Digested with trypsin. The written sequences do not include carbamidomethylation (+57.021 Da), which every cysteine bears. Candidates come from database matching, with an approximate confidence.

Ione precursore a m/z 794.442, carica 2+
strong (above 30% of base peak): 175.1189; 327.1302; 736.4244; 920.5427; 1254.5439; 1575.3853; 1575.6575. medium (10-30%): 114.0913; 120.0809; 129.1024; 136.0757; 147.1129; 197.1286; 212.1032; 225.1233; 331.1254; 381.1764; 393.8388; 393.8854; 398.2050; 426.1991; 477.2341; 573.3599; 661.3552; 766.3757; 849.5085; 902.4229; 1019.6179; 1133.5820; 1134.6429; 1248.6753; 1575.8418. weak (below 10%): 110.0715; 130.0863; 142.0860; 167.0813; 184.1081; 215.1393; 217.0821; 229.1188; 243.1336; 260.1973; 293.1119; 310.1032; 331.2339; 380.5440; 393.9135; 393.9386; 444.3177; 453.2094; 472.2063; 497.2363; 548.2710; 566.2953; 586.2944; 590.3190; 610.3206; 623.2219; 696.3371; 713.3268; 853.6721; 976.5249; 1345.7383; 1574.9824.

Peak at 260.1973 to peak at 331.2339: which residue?
The residue mass of alanine (A) is 71.0371, which matches the gap of 71.0366.

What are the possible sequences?
[Acetyl]-TVPNDVALYELAIK (90%)

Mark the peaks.
327.13 → int. PND
920.54 → y8
736.42 → y6
129.10 → y1-H2O
849.51 → y7
426.20 → int. VPND
136.08 → immonium Y
1019.62 → y9
573.36 → y5
1134.64 → y10
1248.68 → y11
477.23 → int. ALYE
147.11 → y1
225.12 → b2-H2O
610.32 → int. PNDVAL
331.23 → y3
215.14 → a2
260.20 → y2
1345.74 → y12
497.24 → int. PNDVA
444.32 → y4
243.13 → b2
130.09 → y1-NH3

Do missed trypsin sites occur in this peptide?
No.

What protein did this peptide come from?
Pentatricopeptide repeat-containing protein (G4LYN8), residues 2 to 15.